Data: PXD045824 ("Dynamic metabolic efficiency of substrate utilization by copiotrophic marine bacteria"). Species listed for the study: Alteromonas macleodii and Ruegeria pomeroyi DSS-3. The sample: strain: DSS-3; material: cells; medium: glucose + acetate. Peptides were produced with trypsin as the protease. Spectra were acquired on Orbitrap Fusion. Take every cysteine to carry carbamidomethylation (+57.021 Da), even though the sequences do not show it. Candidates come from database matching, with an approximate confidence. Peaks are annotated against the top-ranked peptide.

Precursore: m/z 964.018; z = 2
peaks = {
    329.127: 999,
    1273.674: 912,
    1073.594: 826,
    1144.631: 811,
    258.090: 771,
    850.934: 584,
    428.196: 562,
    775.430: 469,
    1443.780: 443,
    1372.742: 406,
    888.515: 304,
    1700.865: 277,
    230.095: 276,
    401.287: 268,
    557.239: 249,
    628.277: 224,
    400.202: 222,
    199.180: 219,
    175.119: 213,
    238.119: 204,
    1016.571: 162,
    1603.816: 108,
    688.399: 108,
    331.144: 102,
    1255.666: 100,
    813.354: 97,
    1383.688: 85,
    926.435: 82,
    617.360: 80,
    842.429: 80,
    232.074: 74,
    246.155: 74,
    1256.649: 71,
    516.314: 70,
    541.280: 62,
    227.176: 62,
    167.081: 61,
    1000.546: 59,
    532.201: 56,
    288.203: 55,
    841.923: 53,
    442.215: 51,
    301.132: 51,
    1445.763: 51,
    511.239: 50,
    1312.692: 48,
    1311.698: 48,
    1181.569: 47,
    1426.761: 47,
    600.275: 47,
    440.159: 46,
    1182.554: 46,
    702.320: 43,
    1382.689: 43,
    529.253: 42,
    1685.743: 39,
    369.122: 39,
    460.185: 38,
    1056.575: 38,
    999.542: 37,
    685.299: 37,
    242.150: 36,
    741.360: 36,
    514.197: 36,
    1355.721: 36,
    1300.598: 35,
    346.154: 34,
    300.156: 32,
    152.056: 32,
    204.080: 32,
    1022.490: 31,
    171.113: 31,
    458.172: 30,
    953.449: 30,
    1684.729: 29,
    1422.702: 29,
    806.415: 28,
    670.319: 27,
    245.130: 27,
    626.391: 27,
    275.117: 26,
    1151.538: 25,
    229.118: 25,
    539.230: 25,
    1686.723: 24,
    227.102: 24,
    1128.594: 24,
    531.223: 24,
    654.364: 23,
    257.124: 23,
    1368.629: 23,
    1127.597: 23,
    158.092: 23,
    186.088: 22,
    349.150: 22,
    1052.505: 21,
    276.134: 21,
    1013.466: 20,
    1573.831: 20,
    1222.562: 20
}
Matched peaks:
158.09	y(1)-NH3
171.11	internal AV
175.12	y(1)
186.09	internal GQ
199.18	a(2)
204.08	internal CA-CO
227.18	b(2)
229.12	internal VE
230.10	internal PC-CO
232.07	internal CA
242.15	internal QI
257.12	internal AGQ
258.09	internal PC
288.20	y(2)
300.16	internal AVE
329.13	internal PCA
331.14	internal CAV
401.29	y(3)
428.20	internal PCAV
442.22	internal IPCA
460.19	internal CAVE
516.31	y(4)
557.24	internal PCAVE
617.36	y(5)
628.28	internal PCAVEA
654.36	b(6)
688.40	y(6)
775.43	y(7)
841.92	y(16)-H2O²⁺
842.43	y(16)-NH3²⁺
850.93	y(16)²⁺
888.52	y(8)
999.54	y(9)-NH3
1016.57	y(9)
1022.49	b(10)-NH3
1056.58	y(10)-NH3
1073.59	y(10)
1127.60	y(11)-NH3
1128.59	y(11)-NH3 M+1
1144.63	y(11)
1255.67	y(12)-H2O
1256.65	y(12)-NH3
1273.67	y(12)
1355.72	y(13)-NH3
1372.74	y(13)
1426.76	y(14)-NH3
1443.78	y(14)
1603.82	y(15)
1700.87	y(16)
Proposed peptide: LIPCAVEAGQISATDLLR
ID confidence: 99%
Competing matches: none found
Formula: C83H143N23O27S
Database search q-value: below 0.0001
Protein match: Riboflavin biosynthesis protein RibD (ribD, Q5LSL3)
Position in protein: 266-283
Species: Ruegeria pomeroyi
Stretches of unproven order: none